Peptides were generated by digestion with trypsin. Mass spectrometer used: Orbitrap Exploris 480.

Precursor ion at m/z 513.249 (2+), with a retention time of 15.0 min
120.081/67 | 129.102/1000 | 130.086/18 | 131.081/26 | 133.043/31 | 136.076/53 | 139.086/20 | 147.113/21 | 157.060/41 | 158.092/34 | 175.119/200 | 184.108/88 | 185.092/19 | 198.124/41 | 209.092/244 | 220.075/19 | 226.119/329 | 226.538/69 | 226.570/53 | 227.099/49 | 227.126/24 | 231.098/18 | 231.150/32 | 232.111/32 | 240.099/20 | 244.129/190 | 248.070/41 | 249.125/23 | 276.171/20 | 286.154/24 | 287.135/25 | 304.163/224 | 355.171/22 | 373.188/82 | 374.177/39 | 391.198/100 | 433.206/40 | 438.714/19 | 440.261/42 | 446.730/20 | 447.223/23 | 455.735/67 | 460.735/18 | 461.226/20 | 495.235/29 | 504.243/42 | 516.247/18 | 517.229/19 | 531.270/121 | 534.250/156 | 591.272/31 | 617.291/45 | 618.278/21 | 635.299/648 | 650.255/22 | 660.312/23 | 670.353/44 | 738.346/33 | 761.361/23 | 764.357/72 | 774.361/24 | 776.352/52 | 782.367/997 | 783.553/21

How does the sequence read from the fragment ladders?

The precursor ion (m/z 513.249, charge 2+) has a neutral mass of 1024.483 Da.

The y ions, taken from the C-terminus, build up from water plus a proton (19.018):
y1 175.119: +156.101 = R
y2 304.163: +129.044 = E
y3 433.206: +129.043 = E
y4 534.250: +101.044 = T
y5 635.299: +101.049 = T
y6 782.367: +147.068 = F
Delta mass, final y ion to intact peptide (MH+): 243.12 = possibly D + K, or R + S

The b series is read from the N-terminus and starts from a proton (1.007):
b2 244.129: +243.122 = possibly D + K, or R + S
b3 391.198: +147.069 = F

Sequence with mass gaps: (243.122 Da)FTTEER.

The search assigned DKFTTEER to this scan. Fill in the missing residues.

- DK: calculated 243.122, observed 243.122
Peptide mass: 1024.483 Da (calculated).

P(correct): 0.99
Peak assignments: y6 at 782.367 | y5 at 635.299 | b2-18 at 226.119 | y2 at 304.163 | y1 at 175.119 | b2 at 244.129 | y4 at 534.250 | b3 at 391.198 | b3-18 at 373.188 | y6-18 at 764.357 | immonium F at 120.081 | y7(2+) at 455.735 | y5-18 at 617.291 | parent-18(2+) at 504.243 | y3 at 433.206 | y1-17 at 158.092 | y2-17 at 287.135 | y2-18 at 286.154 | internal FT at 249.125 | y7-17(2+) at 447.223 | y5-17 at 618.278 | internal KF at 276.171 | y7-18(2+) at 446.730 | y4-17 at 517.229 | y4-18 at 516.247 | internal TE at 231.098